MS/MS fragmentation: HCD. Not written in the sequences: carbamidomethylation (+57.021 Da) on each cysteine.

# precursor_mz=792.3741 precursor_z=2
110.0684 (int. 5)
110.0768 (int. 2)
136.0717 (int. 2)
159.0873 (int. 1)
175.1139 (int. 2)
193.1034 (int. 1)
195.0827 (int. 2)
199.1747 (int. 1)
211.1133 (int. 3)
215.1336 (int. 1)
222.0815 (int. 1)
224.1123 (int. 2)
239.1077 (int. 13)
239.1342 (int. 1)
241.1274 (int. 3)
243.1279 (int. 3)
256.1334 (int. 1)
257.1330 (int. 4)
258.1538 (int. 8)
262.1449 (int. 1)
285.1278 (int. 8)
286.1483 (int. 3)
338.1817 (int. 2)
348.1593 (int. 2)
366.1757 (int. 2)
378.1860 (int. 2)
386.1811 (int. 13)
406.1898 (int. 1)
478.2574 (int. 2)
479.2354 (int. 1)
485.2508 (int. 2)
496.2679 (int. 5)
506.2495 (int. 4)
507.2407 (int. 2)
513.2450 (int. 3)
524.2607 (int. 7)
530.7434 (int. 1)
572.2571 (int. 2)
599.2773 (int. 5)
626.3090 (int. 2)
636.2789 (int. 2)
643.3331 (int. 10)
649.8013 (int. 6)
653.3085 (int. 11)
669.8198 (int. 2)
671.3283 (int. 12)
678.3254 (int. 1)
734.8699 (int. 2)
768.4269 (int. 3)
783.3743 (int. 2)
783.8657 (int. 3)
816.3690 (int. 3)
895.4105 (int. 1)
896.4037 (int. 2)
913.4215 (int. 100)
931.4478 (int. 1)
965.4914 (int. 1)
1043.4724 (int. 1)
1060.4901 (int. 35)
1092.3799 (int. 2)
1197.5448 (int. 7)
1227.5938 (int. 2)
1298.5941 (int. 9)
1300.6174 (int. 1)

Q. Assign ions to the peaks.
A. 653.3085 -> y5; 816.3690 -> y6; 913.4215 -> y7; 1060.4901 -> y8; 530.7434 -> y8(2+); 1197.5448 -> y9; 599.2773 -> y9(2+); 1298.5941 -> y10; 649.8013 -> y10(2+); 524.2607 -> b4; 671.3283 -> b5; 931.4478 -> b7; 636.2789 -> y5-17; 895.4105 -> y7-18; 1043.4724 -> y8-17; 506.2495 -> b4-18; 496.2679 -> a4; 643.3331 -> a5; 783.3743 -> p-18(2+); 783.8657 -> p-17(2+); 338.1817 -> VTH internal; 386.1811 -> THF internal; 485.2508 -> VTHF internal

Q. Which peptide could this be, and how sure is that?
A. WVTHFPYPMYSR
Reliability: very high, 99%
Other candidates: none

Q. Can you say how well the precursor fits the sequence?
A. Calculated m/z 792.3768 implies an error of -3.4 ppm.

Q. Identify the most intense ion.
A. Ion: y7. m/z: 913.4215. Corresponds to the last 7 residues (PYPMYSR), charge 1+.

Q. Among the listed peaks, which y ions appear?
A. y5, y6, y7, y8, y9 and y10.

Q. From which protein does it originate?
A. StAR-related lipid transfer protein 7, mitochondrial (STARD7, Q9NQZ5), residues 215 to 226.